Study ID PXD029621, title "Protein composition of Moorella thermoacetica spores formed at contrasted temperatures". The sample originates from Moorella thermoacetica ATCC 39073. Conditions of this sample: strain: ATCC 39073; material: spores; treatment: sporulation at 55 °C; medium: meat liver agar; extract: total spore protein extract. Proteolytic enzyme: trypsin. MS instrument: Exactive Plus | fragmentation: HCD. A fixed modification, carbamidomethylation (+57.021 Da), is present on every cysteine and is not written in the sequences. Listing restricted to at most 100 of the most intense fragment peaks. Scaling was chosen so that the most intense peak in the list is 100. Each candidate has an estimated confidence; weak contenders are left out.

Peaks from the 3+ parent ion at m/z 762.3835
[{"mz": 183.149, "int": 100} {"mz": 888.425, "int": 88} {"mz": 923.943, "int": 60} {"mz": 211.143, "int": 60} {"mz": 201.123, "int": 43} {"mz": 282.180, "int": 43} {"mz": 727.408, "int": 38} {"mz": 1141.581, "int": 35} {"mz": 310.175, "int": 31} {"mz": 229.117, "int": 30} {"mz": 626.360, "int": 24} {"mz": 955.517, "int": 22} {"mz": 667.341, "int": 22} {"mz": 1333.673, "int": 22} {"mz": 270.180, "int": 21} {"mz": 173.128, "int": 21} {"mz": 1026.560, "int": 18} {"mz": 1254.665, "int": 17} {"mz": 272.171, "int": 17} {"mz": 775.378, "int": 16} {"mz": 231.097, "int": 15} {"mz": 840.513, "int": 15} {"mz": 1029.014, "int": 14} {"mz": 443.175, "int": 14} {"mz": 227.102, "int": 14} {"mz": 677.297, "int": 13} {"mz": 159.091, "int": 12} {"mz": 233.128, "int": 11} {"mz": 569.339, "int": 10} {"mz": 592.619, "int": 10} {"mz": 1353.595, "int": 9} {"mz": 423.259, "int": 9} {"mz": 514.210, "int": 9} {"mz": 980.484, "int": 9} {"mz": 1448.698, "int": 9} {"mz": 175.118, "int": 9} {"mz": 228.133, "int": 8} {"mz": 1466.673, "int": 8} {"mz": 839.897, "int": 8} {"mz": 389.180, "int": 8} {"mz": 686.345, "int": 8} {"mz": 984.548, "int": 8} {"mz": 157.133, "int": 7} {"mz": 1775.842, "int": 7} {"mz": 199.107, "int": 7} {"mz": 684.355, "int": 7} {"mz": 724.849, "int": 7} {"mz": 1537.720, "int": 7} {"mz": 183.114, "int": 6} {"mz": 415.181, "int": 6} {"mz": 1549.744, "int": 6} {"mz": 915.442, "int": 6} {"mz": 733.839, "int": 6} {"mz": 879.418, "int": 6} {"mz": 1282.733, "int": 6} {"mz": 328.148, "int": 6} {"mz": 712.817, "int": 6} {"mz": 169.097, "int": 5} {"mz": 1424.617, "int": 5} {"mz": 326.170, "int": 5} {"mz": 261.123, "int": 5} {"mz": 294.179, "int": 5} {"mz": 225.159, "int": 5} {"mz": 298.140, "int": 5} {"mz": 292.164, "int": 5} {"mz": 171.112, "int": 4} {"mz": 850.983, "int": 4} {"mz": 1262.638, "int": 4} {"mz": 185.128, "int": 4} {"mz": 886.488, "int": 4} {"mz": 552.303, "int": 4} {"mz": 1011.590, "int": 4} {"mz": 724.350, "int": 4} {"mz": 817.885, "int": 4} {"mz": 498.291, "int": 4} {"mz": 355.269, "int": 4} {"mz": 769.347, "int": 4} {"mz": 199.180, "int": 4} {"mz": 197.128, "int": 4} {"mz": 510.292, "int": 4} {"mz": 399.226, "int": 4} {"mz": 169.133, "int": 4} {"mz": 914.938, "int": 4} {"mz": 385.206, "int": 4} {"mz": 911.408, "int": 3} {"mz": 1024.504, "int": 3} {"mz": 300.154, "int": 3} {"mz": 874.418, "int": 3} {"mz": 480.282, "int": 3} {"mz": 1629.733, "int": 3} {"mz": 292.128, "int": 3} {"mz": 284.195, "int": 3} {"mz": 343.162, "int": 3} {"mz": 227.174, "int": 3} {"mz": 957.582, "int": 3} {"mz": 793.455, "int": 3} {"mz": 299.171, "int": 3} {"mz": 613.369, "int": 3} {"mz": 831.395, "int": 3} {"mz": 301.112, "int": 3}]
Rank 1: VEPIAPETDAYDRLYEIYK (99%)
PTMs: none; Elemental formula: C105H157N23O34; Calculated monoisotopic mass: 2284.1263 Da; Mass error: +1.0 ppm; Share of listed intensity explained: 42%; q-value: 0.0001; Protein: Xylulose kinase (xylB, Q2RGW8); Observed mass: 2284.129 Da; Residues the ladder does not order: V1-E2, Y11-D12, R13-Y15, Y18-K19
Peak labels:
  310.18 y2
  423.26 y3
  552.30 y4
  984.55 y7
  1262.64 y9
  1333.67 y10
  667.34 y10^2
  1448.70 y11
  724.85 y11^2
  1549.74 y12
  775.38 y12^2
  839.90 y13^2
  1775.84 y14
  888.43 y14^2
  923.94 y15^2
  980.48 y16^2
  1029.01 y17^2
  686.35 y17^3
  229.12 b2
  326.17 b3
  510.29 b5
  292.16 y2-18
  879.42 y14-18^2
  914.94 y15-18^2
  201.12 a2
  282.18 internal PIA
  298.14 internal APE
  328.15 internal PET
  443.18 internal PETD
  514.21 internal PETDA
  915.44 y15-18^2 M+1
Likely also present: VGILDADITGPSIPR/2 at m/z 762.42, with y1 175.12, b3 270.18, y2 272.17, b5 498.29, y5 569.34, y6 626.36, b7 684.36, y7 727.41, y9 955.52, y10 1026.56, y11 1141.58, y12 1254.67